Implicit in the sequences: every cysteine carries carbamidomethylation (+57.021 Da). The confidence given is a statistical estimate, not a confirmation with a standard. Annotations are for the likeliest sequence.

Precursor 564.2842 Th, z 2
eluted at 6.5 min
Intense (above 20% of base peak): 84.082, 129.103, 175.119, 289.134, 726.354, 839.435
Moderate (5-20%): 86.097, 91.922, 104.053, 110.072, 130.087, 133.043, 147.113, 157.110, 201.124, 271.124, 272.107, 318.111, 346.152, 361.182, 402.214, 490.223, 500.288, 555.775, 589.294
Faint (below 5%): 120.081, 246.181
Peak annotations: [(84.082, "imm. K-NH3"), (86.097, "imm. L/I"), (110.072, "imm. H"), (133.043, "a1"), (157.110, "y1-H2O"), (175.119, "y1"), (271.124, "b2-H2O"), (272.107, "b2-NH3"), (289.134, "b2"), (361.182, "y3"), (402.214, "b3"), (490.223, "y4"), (555.775, "parent-NH3²⁺"), (589.294, "y5"), (726.354, "y6"), (839.435, "y7")]
Interpretation: CKLHVEGER (confidence 99%)
Formula: C46H78N16O15S | Calculated monoisotopic mass: 1126.5553 Da | Error: -1.3 ppm | Intensity explained: 59% | Source protein: Laminin subunit beta-1 (Lamb1, P02469) | Residues: 428-436 | Protein's organism: Mus musculus

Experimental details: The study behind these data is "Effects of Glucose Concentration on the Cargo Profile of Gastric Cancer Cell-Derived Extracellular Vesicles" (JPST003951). Organism: Mus musculus. EVs isolated from conditioned media of GAN-KP cells; proteins analysed by LC-MS/MS on a Q Exactive and searched against SwissProt Mus musculus. The sample: strain: GAN-KP gastric cancer cells; material: extracellular vesicles from conditioned medium. Protease used: trypsin. Tandem mass spectra were obtained on Q Exactive.